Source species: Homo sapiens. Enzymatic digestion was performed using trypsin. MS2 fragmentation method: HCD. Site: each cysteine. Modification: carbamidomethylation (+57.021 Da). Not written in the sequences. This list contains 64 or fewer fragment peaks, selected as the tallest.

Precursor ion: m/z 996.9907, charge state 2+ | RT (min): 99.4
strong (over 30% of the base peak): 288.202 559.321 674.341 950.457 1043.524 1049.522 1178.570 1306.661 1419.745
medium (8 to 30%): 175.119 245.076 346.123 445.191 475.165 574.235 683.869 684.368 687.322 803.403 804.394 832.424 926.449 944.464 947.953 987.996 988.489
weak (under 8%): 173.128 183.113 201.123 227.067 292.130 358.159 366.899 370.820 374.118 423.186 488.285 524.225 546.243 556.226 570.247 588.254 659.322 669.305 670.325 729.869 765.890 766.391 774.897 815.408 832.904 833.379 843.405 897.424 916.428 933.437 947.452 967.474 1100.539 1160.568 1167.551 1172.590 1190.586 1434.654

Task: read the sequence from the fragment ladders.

Precursor m/z 996.9907, charge 2+, neutral mass 1991.967 Da.

y series (read from the C-terminus; start 19.018, water plus a proton):
y1 175.119: +156.101 = R
y2 288.202: +113.083 = L/I
y4 488.285: +200.083 = a gap consistent with A + E
y5 559.321: +71.036 = A
y6 674.341: +115.020 = D
y7 803.403: +129.062 = E
y8 950.457: +147.054 = F
y9 1049.522: +99.065 = V
y10 1178.570: +129.048 = E
y11 1306.661: +128.091 = K
y12 1419.745: +113.084 = L/I
Remainder from the last y ion to MH+: 573.23 = a stretch that the mass alone does not identify

b series, N-terminal end first, starting from the mass of a proton (1.007):
b2 201.123: +200.116 = a gap consistent with L/I + S, or T + V
b4 445.191: +244.068 = a gap consistent with D + E
b5 574.235: +129.044 = E
b6 687.322: +113.087 = L/I
b7 815.408: +128.086 = K
b8 944.464: +129.056 = E
b9 1043.524: +99.060 = V
b10 1190.586: +147.062 = F
b12 1434.654: +244.068 = a gap consistent with D + E

These steps get as far as (200.116 Da)(244.068 Da)ELKEVFEDA(200.083 Da)LR, leaving the gaps open. Read L as L or I.

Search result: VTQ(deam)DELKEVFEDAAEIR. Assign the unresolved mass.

Gap 200.116 -> VT (200.116)
Gap 244.068 -> Q(deam)D (244.070)
Gap 200.083 -> AE (200.080)
Its calculated mass is 1991.969 Da, and the precursor gives 1991.967.

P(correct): 0.99
Assignments: a2 (173.128), y1 (175.119), b2-H2O (183.113), b2 (201.123), Q(deam)D internal (245.076), y2 (288.202), TQ(deam)D internal (346.123), DEL internal (358.159), Q(deam)DE internal (374.118), b4 (445.191), TQ(deam)DE internal (475.165), y4 (488.285), a5 (546.243), b5-H2O (556.226), y5 (559.321), b5 (574.235), a6 (659.322), b6-H2O (669.305), y6 (674.341), b6 (687.322), y13-H2O++ (765.890), y13-NH3++ (766.391), y13++ (774.897), y7 (803.403), b7 (815.408), y14++ (832.424), b8-H2O (926.449), y8-NH3 (933.437), b8 (944.464), y16++ (947.452), y16++ 13C (947.953), y8 (950.457), p-H2O++ (987.996), p-NH3++ (988.489), b9 (1043.524), y9 (1049.522), y10-H2O (1160.568), b10-H2O (1172.590), y10 (1178.570), b10 (1190.586), y11 (1306.661), y12 (1419.745), b12 (1434.654)